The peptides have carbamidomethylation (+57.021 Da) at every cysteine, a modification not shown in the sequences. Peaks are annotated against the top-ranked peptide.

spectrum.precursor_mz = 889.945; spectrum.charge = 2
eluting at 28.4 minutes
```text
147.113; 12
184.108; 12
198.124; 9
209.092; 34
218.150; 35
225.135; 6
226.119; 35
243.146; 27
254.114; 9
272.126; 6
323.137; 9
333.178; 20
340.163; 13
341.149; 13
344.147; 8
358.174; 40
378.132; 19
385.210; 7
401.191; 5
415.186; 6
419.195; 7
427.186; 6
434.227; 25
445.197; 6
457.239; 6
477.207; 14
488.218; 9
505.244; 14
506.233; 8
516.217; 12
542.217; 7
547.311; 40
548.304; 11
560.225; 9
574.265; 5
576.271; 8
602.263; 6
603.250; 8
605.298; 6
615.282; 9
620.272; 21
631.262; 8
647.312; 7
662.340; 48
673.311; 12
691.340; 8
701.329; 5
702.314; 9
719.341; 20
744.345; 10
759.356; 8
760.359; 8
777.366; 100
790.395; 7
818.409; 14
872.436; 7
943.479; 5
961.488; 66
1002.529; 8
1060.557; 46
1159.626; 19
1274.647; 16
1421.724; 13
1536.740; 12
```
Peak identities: 147.11 (y1), 218.15 (y2), 333.18 (y3), 434.23 (y4), 547.31 (y5), 662.34 (y6), 777.37 (y7), 961.49 (y9), 1060.56 (y10), 1159.63 (y11), 1274.65 (y12), 1421.72 (y13), 1536.74 (y14), 243.15 (b2), 358.17 (b3), 505.24 (b4), 620.27 (b5), 719.34 (b6), 818.41 (b7), 1002.53 (b9), 759.36 (y7-H2O), 872.44 (y8-H2O), 943.48 (y9-H2O), 760.36 (y14-NH3^2+), 225.14 (b2-H2O), 226.12 (b2-NH3), 340.16 (b3-H2O), 341.15 (b3-NH3), 488.22 (b4-NH3), 602.26 (b5-H2O), 603.25 (b5-NH3), 701.33 (b6-H2O), 702.31 (b6-NH3), 691.34 (a6), 344.15 (int. IN(+0.98)D), 378.13 (int. DFD), 385.21 (int. DVVA), 415.19 (int. AIN(+0.98)D), 445.20 (int. N(+0.98)DLT)
Candidate sequences:
1. NKDFDVVAIN(+0.98)DLTDAK (prob. 99%)
Matched intensity: 77%
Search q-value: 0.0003
Source protein: Glyceraldehyde-3-phosphate dehydrogenase (gap, D5RAR0)
Species: Fusobacterium nucleatum
Residues the ladder does not order: N1-K2, A8-I9

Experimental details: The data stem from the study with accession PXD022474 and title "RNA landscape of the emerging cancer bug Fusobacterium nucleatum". Sample from Fusobacterium nucleatum subsp. nucleatum ATCC 23726. Experimental condition: strain: ATCC 23726. Proteins were cut into peptides with trypsin. How were the spectra acquired? On Orbitrap Fusion, using HCD.